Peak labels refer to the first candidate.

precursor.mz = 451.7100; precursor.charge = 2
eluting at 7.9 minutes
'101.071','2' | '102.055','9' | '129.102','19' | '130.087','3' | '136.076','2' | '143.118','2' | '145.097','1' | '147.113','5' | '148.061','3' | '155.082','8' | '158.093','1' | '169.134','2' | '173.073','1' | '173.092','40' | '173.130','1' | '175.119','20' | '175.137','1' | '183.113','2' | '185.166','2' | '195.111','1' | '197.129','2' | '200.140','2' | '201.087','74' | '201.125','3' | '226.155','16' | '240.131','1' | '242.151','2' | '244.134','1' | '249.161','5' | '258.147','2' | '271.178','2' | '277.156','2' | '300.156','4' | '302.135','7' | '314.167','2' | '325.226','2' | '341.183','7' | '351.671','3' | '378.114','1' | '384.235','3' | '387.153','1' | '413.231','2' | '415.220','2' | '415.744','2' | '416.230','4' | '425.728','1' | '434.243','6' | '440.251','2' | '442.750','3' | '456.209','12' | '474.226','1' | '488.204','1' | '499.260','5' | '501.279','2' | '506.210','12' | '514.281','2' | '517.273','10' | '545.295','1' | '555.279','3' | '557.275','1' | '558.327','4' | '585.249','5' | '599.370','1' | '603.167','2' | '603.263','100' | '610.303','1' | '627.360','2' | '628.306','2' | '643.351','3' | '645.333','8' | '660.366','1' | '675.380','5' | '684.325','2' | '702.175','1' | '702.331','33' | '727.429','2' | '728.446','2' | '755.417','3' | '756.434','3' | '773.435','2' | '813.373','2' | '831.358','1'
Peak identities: 102.055 -> imm. E; 148.061 -> y(1); 169.134 -> internal VP-CO; 173.092 -> a(2); 197.129 -> internal VP; 201.087 -> b(2); 226.155 -> internal PK; 300.156 -> b(3); 302.135 -> y(5)++; 325.226 -> internal VPK; 341.183 -> internal PKD; 351.671 -> y(6)++; 378.114 -> y(3); 440.251 -> internal VPKD; 456.209 -> internal PKDD; 488.204 -> y(4)-H2O; 506.210 -> y(4); 585.249 -> y(5)-H2O; 603.263 -> y(5); 684.325 -> y(6)-H2O; 702.331 -> y(6)
Match: AEVPKDDE, probability 0.99
Elemental formula: C37H59N9O17; Calculated monoisotopic mass: 901.4029 Da; Precursor error: +2.8 ppm; Matched intensity: 64%; Cleavages seen: 5 of 7; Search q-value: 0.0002; Protein match: Anhydromevalonate phosphate decarboxylase (MMP1288, Q6LXR1); Protein positions: 418-425; Order not fixed by the main ion series: A1-E2

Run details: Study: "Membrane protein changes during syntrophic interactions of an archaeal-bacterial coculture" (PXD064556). Organisms in this study: Nitratidesulfovibrio vulgaris str. Hildenborough and Methanococcus maripaludis S2. Recorded for this sample: treatment: monoculture; material: whole cells; medium: CCMA medium, anaerobic, 37 °C; time: stationary phase. Digested with trypsin. Mass spectrometer Orbitrap Exploris 480, fragmentation HCD.